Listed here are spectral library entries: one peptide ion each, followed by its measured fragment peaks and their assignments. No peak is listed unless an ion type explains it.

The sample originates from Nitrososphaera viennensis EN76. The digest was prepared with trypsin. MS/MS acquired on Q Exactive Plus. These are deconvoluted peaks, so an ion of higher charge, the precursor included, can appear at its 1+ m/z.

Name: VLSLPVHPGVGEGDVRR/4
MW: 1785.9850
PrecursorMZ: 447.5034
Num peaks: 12
175.119 182 y1
185.165 637 a2
213.160 183 b2
215.648 263 y3(2+)
301.672 31 y5(2+)
334.188 210 internal PVH
430.290 71 y3
639.339 88 y12(2+)
944.492 65 y9
1041.543 999 y10
1178.605 256 y11
1374.724 745 y13
Confidence: 99%

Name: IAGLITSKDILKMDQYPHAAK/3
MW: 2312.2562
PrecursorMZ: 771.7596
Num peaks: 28
185.128 428 b2
215.139 33 internal IT
216.134 46 internal SK
218.150 83 y2
227.176 24 internal LI
235.119 41 internal PH
242.150 999 b3
284.198 65 internal GLI
289.186 169 y3
327.238 636 a4
355.233 577 b4
426.245 29 y4
440.322 28 a5
468.316 40 b5
523.299 575 y5
686.366 71 y6
797.395 66 y7-NH3
899.524 158 b9
929.448 214 y8
971.018 44 y17-H2O(2+)
1012.589 37 b10
1060.484 430 y9
1188.577 276 y10
1301.673 142 y11
1845.955 728 y16
1959.033 428 y17
2129.138 381 y19
2200.188 193 y20
Confidence: 99%

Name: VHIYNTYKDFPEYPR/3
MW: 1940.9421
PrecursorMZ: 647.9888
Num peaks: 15
136.076 636 immonium Y
209.140 157 a2
223.156 168 internal HI-CO
237.135 999 b2
251.151 67 internal HI
350.219 282 b3
379.162 50 internal YNT
435.235 136 y3
564.276 48 y4
661.330 741 y5
728.364 80 b6
796.871 211 y12(2+)
808.396 509 y6
923.422 681 y7
1051.521 203 y8
Confidence: 99%